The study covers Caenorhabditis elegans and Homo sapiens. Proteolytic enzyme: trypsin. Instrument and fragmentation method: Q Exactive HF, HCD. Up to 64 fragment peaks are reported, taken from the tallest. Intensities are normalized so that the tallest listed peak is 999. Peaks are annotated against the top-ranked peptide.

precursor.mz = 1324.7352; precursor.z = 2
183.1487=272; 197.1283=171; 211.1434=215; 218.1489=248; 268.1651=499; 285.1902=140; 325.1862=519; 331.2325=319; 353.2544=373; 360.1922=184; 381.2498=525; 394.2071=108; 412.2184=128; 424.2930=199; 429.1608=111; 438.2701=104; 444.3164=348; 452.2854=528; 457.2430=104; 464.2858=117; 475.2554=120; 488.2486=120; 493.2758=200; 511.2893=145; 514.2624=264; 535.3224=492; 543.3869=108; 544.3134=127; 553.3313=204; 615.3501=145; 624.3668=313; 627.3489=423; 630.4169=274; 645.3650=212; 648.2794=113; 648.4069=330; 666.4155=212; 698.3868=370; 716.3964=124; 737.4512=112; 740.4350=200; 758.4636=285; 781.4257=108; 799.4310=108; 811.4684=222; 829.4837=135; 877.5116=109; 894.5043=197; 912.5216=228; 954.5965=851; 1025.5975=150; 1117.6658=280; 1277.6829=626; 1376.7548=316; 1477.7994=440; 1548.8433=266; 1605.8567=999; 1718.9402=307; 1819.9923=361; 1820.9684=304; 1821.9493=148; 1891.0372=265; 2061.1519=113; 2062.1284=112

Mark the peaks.
218.1489 → y2 +AK
331.2325 → y3 +I
444.3164 → y4 +I
543.3869 → y5 +V
630.4169 → y6 +S
758.4636 → y7 +Q
954.5965 → y9 +PV
1117.6658 → y10 +Y
1277.6829 → y11 +C[Carbamidomethyl]
1376.7548 → y12 +V
1477.7994 → y13 +T
1548.8433 → y14 +A
1605.8567 → y15 +G
1718.9402 → y16 +L
1819.9923 → y17 +T
2061.1519 → y20 +GLA
475.2554 → b4
645.3650 → b6 +LG
829.4837 → b8 +LA
197.1283 → b2-18
360.1922 → b3-18
457.2430 → b4-18
627.3489 → b6-18
740.4350 → b7-18
811.4684 → b8-18
912.5216 → b9-18
1025.5975 → b10-18
183.1487 → int PL-28
211.1434 → int PL
268.1651 → int PLG
325.1862 → int PVQ
381.2498 → int PLGL
412.2184 → int PVQS
452.2854 → int PLGLA
488.2486 → int YPVQ
511.2893 → int PVQSV
553.3313 → int PLGLAT
624.3668 → int PVQSVI

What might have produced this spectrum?
ITYPLGLATLGATVC[Carbamidomethyl]YPVQSVIIAK, very strong, 99%